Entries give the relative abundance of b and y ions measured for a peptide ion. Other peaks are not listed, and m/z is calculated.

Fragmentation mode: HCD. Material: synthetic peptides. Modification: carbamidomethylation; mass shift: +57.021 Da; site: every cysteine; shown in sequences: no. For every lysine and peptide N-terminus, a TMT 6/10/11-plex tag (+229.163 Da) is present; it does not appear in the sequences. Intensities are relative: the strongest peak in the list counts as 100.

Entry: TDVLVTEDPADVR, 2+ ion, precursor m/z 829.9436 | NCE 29
peak(175.119, 5) (y1)
peak(274.187, 74) (y2)
peak(331.218, 3) (b1)
peak(389.214, 1) (y3)
peak(446.245, 16) (b2)
peak(545.313, 9) (b3)
peak(557.304, 100) (y5)
peak(658.397, 11) (b4)
peak(672.331, 2) (y6)
peak(757.466, 13) (b5)
peak(858.513, 4) (b6)
peak(902.421, 5) (y8)
peak(987.556, 5) (b7)
peak(1001.490, 4) (y9)
peak(1102.583, 68) (b8)
peak(1114.574, 3) (y10)
peak(1213.642, 5) (y11)
peak(1270.673, 1) (b10)
peak(1328.669, 2) (y12)
peak(1385.700, 22) (b11)
peak(1484.768, 2) (b12)

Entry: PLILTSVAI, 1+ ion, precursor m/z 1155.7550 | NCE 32
peak(327.223, 2) (b1)
peak(440.307, 69) (b2)
peak(553.391, 100) (b3)
peak(666.475, 73) (b4)
peak(767.523, 47) (b5)
peak(854.555, 48) (b6)
peak(953.623, 24) (b7)
peak(1024.660, 29) (b8)

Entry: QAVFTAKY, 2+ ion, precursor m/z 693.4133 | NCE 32
peak(358.229, 98) (b1)
peak(429.266, 90) (b2)
peak(528.334, 97) (b3)
peak(539.339, 35) (y2)
peak(602.876, 73) (b7++)
peak(610.376, 40) (y3)
peak(675.403, 58) (b4)
peak(711.424, 63) (y4)
peak(776.450, 35) (b5)
peak(847.488, 32) (b6)
peak(858.492, 100) (y5)
peak(957.561, 47) (y6)
peak(1028.598, 84) (y7)

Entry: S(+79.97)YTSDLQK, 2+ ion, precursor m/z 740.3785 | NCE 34
peak(376.276, 100) (y1)
peak(397.169, 31) (b1)
peak(504.334, 35) (y2)
peak(617.418, 77) (y3)
peak(732.445, 18) (y4)
peak(819.477, 30) (y5)
peak(863.339, 21) (b5)
peak(920.525, 21) (y6)
peak(1083.588, 29) (y7)

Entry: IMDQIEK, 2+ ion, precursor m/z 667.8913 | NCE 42
peak(343.254, 63) (b1)
peak(376.276, 61) (y1)
peak(474.295, 25) (b2)
peak(505.318, 41) (y2)
peak(589.322, 100) (b3)
peak(618.402, 18) (y3)
peak(717.380, 40) (b4)
peak(746.461, 26) (y4)
peak(830.464, 14) (b5)
peak(861.488, 11) (y5)
peak(959.507, 9) (b6)
peak(992.528, 18) (y6)

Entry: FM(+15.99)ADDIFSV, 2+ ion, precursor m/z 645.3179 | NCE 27
peak(118.086, 5) (y1)
peak(205.118, 60) (y2)
peak(352.187, 11) (y3)
peak(524.274, 2) (b2)
peak(595.311, 3) (b3)
peak(710.338, 5) (b4)
peak(825.365, 59) (b5)
peak(938.449, 100) (b6)
peak(1085.517, 41) (b7)
peak(1172.550, 3) (b8)

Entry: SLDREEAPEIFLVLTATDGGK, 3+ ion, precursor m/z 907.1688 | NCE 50
peak(317.202, 15) (b1)
peak(351.211, 7) (b4++)
peak(376.276, 20) (y1)
peak(415.732, 6) (b5++)
peak(430.286, 9) (b2)
peak(433.297, 11) (y2)
peak(480.253, 28) (b6++)
peak(490.319, 46) (y3)
peak(515.772, 14) (b7++)
peak(545.313, 38) (b3)
peak(564.298, 19) (b8++)
peak(605.346, 13) (y4)
peak(628.820, 100) (b9++)
peak(685.362, 20) (b10++)
peak(701.414, 6) (b4)
peak(706.393, 7) (y5)
peak(758.896, 7) (b11++)
peak(777.430, 7) (y6)
peak(815.438, 2) (b12++)
peak(830.457, 5) (b5)
peak(878.478, 6) (y7)
peak(959.500, 17) (b6)
peak(1030.537, 9) (b7)
peak(1127.589, 2) (b8)
peak(1256.632, 33) (b9)
peak(1369.716, 4) (b10)
peak(1516.785, 2) (b11)

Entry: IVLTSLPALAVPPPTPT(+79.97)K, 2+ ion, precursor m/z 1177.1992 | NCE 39
peak(343.254, 62) (b1)
peak(376.276, 45) (y1)
peak(442.323, 72) (b2)
peak(555.407, 65) (b3)
peak(656.454, 56) (b4)
peak(743.486, 100) (b5)
peak(856.570, 91) (b6)
peak(1024.660, 22) (b8)
peak(1046.548, 16) (y7)
peak(1137.745, 17) (b9)
peak(1208.782, 24) (b10)
peak(1307.850, 15) (b11)

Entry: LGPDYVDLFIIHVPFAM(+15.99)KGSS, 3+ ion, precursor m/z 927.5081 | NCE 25
peak(343.254, 2) (b1)
peak(535.281, 5) (y8++)
peak(584.815, 2) (y9++)
peak(612.355, 5) (b4)
peak(653.345, 10) (y10++)
peak(709.887, 5) (y11++)
peak(806.950, 60) (b12++)
peak(856.485, 100) (b13++)
peak(896.505, 5) (y14++)
peak(989.514, 10) (b7)
peak(1069.555, 95) (y8)
peak(1102.598, 5) (b8)
peak(1168.623, 12) (y9)
peak(1249.667, 8) (b9)
peak(1305.682, 8) (y10)
peak(1362.751, 8) (b10)
peak(1418.766, 2) (y11)
peak(1475.835, 12) (b11)

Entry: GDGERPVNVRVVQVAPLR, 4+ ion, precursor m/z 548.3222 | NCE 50
peak(175.119, 100) (y1)
peak(193.132, 4) (y3++)
peak(287.192, 10) (b1)
peak(288.203, 6) (y2)
peak(342.214, 2) (y6++)
peak(372.696, 17) (b5++)
peak(385.256, 27) (y3)
peak(402.219, 53) (b2)
peak(421.222, 3) (b6++)
peak(437.244, 17) (b10+++)
peak(456.293, 23) (y4)
peak(459.240, 28) (b3)
peak(470.267, 7) (b11+++)
peak(470.756, 11) (b7++)
peak(503.290, 6) (b12+++)
peak(527.778, 33) (b8++)
peak(545.976, 10) (b13+++)
peak(555.361, 17) (y5)
peak(568.867, 3) (y10++)
peak(577.312, 8) (b9++)
peak(578.999, 2) (b14+++)
peak(588.283, 26) (b4)
peak(635.366, 1) (y17+++)
peak(655.362, 4) (b10++)
peak(675.422, 6) (y12++)
peak(683.420, 20) (y6)
peak(723.949, 9) (y13++)
peak(744.384, 2) (b5)
peak(754.431, 4) (b12++)
peak(782.488, 18) (y7)
peak(881.557, 12) (y8)

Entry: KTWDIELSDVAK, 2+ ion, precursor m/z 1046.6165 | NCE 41
peak(376.276, 64) (y1)
peak(447.313, 38) (y2)
peak(546.381, 47) (y3)
peak(587.428, 49) (b1)
peak(616.358, 11) (b6++)
peak(661.408, 8) (y4)
peak(672.900, 5) (b7++)
peak(688.476, 16) (b2)
peak(748.440, 19) (y5)
peak(773.930, 16) (b9++)
peak(861.524, 16) (y6)
peak(874.555, 10) (b3)
peak(989.582, 100) (b4)
peak(990.567, 41) (y7)
peak(1102.666, 15) (b5)
peak(1103.651, 24) (y8)
peak(1231.709, 27) (b6)
peak(1344.793, 6) (b7)
peak(1505.805, 5) (y11)
peak(1546.852, 21) (b9)

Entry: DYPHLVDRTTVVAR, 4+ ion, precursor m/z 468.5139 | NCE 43
peak(175.119, 34) (y1)
peak(246.156, 6) (y2)
peak(345.197, 77) (b1)
peak(371.690, 12) (b4++)
peak(401.748, 18) (y7++)
peak(422.914, 3) (y11+++)
peak(428.232, 3) (b5++)
peak(444.293, 7) (y4)
peak(459.262, 3) (y8++)
peak(508.260, 100) (b2)
peak(508.796, 15) (y9++)
peak(545.341, 7) (y5)
peak(565.338, 20) (y10++)
peak(605.313, 12) (b3)
peak(633.867, 6) (y11++)
peak(646.388, 8) (y6)
peak(682.394, 2) (y12++)
peak(714.378, 2) (b10++)
peak(742.372, 3) (b4)